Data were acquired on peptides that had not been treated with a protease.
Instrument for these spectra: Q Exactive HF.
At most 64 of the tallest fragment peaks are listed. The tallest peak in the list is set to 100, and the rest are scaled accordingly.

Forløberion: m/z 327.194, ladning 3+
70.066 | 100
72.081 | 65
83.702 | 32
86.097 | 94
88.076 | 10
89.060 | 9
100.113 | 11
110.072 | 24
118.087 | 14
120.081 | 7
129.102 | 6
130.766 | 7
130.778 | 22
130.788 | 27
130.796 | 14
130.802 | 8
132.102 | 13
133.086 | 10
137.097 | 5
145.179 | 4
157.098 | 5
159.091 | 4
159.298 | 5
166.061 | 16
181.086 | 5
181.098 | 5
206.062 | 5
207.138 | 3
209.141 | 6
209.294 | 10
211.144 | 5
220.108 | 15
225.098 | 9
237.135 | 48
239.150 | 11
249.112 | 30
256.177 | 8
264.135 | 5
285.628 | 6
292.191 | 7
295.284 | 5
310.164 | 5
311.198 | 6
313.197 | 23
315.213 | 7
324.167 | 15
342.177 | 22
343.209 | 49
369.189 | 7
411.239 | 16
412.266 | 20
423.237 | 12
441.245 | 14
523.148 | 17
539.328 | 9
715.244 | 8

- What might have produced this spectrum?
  {"VRSPVVHSV": "high, 99%"}

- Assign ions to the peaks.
  immonium P 70.07
immonium V 72.08
immonium H 110.07
y1 118.09
b2-17(2+) 120.08
b2-17 239.15
b2 256.18
a3 315.21
y3-18 324.17
y3 342.18
b3 343.21
b4-17 423.24
y4 441.25
b5 539.33

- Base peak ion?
  It is immonium P at m/z 70.066: the immonium ion of proline.

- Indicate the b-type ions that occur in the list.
  b2, b3 and b5.